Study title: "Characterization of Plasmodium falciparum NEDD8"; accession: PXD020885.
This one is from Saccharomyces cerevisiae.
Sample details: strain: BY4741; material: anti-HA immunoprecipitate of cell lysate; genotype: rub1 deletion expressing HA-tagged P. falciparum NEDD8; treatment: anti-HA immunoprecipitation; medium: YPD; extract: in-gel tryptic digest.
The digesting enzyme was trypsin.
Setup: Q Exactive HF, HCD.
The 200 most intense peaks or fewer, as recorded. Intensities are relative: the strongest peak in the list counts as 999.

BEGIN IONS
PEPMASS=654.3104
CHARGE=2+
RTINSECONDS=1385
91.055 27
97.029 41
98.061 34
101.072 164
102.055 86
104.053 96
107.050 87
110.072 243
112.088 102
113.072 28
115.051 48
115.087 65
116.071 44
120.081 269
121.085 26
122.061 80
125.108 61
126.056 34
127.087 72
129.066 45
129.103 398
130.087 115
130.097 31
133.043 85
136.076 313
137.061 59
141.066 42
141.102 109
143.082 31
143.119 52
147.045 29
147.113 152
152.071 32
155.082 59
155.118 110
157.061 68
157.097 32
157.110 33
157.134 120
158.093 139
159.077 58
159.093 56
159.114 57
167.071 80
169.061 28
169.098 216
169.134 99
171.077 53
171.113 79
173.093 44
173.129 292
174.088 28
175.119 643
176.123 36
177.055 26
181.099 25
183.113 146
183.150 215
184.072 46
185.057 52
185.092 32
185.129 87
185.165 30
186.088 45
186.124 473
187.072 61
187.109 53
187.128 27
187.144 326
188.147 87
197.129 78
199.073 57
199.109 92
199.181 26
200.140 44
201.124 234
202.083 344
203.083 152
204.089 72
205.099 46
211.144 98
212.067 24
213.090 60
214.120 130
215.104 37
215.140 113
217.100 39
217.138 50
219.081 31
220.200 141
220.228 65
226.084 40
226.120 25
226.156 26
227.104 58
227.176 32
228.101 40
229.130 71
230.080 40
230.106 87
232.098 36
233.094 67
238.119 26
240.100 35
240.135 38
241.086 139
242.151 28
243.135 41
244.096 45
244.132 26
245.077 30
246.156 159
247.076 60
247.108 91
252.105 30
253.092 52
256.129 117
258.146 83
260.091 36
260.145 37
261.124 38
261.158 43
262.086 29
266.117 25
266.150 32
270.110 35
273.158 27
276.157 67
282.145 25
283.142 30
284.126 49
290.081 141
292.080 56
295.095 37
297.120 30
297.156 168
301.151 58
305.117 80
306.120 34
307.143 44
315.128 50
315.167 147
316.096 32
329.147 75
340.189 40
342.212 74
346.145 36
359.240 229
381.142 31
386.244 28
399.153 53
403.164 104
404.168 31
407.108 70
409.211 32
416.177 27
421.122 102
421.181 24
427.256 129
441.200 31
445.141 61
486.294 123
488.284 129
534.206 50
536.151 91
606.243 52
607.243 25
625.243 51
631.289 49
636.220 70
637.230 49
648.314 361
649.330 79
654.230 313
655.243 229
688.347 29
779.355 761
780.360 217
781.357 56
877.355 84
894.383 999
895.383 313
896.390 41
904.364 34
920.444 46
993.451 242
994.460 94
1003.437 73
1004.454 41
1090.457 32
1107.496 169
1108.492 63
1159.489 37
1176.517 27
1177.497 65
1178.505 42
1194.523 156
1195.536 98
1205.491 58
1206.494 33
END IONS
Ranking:
  LSNVDMC[+57.0215]ELAR (99%)
Modified residues: carbamidomethylation on C7
Theoretical neutral mass: 1306.6010 Da
Precursor mass error: +4.0 ppm
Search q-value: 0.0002
Neutral mass: 1306.606 Da
Order not shown by the fragments: none
Annotated peaks:
ion	m/z
y1	175.119
y2	246.156
y3	359.240
y4	488.284
y5	648.314
y6	779.355
y7	894.383
y8	993.451
y9	1107.496
y10	1194.523
b2	201.124
b3	315.167
y1-H2O	157.110
y1-NH3	158.093
y2-NH3	229.130
y3-NH3	342.212
y5-NH3	631.289
y7-NH3	877.355
y10-H2O	1176.517
y10-NH3	1177.497
b2-H2O	183.113
b3-H2O	297.156
a2	173.129
int. SNV-H2O	283.142
int. SNV	301.151
int. NVD	329.147
int. VDM	346.145
int. C[+57.0215]EL	403.164
int. DMC[+57.0215]	407.108
int. SNVD	416.177
int. MC[+57.0215]E	421.122
int. MC[+57.0215]EL	534.206
int. DMC[+57.0215]E	536.151
immonium E	102.055
immonium M	104.053
immonium R-NH3	112.088
immonium C(cam)	133.043
y1+i	176.123
int. C[+57.0215]EL+i	404.168
y6+i	780.360
y6+2i	781.357
y7+i	895.383
y7+2i	896.390
y8+i	994.460
y9+i	1108.492
y10-NH3+i	1178.505
y10+i	1195.536